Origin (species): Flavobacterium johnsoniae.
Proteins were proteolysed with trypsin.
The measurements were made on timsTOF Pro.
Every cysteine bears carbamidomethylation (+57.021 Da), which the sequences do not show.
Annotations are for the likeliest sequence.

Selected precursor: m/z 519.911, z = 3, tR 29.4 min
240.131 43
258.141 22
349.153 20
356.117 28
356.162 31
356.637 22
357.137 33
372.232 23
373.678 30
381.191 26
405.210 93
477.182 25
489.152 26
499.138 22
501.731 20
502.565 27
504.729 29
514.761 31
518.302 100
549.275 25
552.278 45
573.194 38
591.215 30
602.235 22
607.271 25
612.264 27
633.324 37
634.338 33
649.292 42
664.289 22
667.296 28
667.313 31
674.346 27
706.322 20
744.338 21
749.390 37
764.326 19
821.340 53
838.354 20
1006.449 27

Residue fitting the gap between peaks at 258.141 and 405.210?
Spacing 147.069 -> phenylalanine (F), residue mass 147.068.

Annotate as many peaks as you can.
240.131 (b2-H2O+), 258.141 (b2+), 405.210 (b3+), 518.302 (b4+), 552.278 (y5+), 612.264 (b11-NH3++), 633.324 (b5+), 649.292 (b12++), 667.296 (y6+), 706.322 (b13++), 764.326 (y7-NH3+), 821.340 (y8-NH3+), 838.354 (y8+), 1006.449 (b9+)

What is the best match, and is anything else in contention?
KEFIDSGNDFSGNK (high)

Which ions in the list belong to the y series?
y5, y6 and y8.